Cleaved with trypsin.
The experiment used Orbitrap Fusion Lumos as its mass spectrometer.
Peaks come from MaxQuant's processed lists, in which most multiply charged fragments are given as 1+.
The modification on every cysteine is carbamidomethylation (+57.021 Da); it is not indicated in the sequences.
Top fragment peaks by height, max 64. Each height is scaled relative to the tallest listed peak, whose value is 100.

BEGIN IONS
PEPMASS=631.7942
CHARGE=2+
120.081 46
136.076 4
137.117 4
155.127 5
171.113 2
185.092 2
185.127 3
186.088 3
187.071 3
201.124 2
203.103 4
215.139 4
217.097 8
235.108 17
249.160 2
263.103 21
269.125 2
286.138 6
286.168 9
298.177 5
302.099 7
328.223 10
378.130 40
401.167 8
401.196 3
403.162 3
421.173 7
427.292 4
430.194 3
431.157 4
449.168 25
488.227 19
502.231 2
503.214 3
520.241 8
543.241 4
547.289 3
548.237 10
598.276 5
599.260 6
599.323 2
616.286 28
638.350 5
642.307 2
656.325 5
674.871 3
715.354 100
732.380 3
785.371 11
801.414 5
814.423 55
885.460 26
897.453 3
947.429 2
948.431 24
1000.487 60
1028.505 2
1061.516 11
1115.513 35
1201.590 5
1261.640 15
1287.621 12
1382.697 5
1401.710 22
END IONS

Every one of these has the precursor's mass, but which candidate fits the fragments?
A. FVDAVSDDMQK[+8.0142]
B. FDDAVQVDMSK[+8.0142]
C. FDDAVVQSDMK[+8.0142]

FDDAVVQSDMK[+8.0142], option C.

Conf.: 0.99
Annotated peaks: 155.127 y1 | 286.168 y2 | 401.196 y3 | 488.227 y4 | 616.286 y5 | 715.354 y6 | 814.423 y7 | 885.460 y8 | 1000.487 y9 | 1115.513 y10 | 263.103 b2 | 378.130 b3 | 449.168 b4 | 548.237 b5 | 137.117 y1-18 | 598.276 y5-18 | 599.260 y5-17 | 431.157 b4-18 | 235.108 a2 | 421.173 a4 | 520.241 a5 | 171.113 internal AV | 187.071 internal DA | 286.138 internal DAV | 302.099 internal DDA | 401.167 internal DDAV | 430.194 internal VQSD | 120.081 imm. F